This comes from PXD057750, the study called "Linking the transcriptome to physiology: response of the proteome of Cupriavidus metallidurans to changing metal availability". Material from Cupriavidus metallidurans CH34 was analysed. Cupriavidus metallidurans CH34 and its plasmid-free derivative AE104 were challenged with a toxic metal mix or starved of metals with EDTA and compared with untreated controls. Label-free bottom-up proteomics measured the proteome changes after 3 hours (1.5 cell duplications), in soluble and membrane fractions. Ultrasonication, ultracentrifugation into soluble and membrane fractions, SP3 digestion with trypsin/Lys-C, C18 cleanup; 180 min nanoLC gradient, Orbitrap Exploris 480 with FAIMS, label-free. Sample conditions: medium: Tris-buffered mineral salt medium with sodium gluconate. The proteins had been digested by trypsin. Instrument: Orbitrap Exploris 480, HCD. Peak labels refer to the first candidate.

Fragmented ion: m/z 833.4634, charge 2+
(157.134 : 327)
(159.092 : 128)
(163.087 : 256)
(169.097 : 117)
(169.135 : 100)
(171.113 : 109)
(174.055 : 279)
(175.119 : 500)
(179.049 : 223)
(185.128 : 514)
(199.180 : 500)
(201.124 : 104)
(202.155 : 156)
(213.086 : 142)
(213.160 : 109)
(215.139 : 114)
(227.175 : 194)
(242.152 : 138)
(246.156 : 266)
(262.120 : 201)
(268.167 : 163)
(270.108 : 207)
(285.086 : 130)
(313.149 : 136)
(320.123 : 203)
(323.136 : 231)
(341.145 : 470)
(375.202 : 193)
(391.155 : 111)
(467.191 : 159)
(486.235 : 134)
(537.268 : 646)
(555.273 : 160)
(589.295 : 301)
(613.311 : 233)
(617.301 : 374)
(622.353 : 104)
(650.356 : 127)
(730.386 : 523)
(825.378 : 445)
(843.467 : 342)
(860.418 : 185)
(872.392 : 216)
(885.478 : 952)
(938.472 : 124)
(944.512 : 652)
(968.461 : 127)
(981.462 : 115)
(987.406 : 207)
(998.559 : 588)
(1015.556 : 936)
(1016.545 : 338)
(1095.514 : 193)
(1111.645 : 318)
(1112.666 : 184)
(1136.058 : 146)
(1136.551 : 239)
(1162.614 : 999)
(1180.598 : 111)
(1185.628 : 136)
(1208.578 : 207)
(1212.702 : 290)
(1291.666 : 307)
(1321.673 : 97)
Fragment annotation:
* 175.119 = y1 +R
* 246.156 = y2 +A
* 375.202 = y3 +E
* 885.478 = y8
* 998.559 = y9 +L
* 1111.645 = y10 +I
* 1212.702 = y11 +T
* 270.108 = b3 +[Gln->pyro-Glu]-QAS
* 341.145 = b4 +A
* 555.273 = b6 +LT
* 323.136 = b4-H2O
* 537.268 = b6-H2O
* 650.356 = b7-H2O
* 313.149 = a4
Best match: [Gln->pyro-Glu]-QASALTILPNVTVEAR
Estimated confidence: high, 99%
Modifications: cyclisation to pyroglutamate on the N-terminus
Chemical formula: C73H124N20O24
Precursor mass error: +1.5 ppm
Bond coverage: 9 of 15
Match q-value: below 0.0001
Neutral mass: 1664.912 Da
Residues whose order the peaks leave open: Q1-S3, P9-V13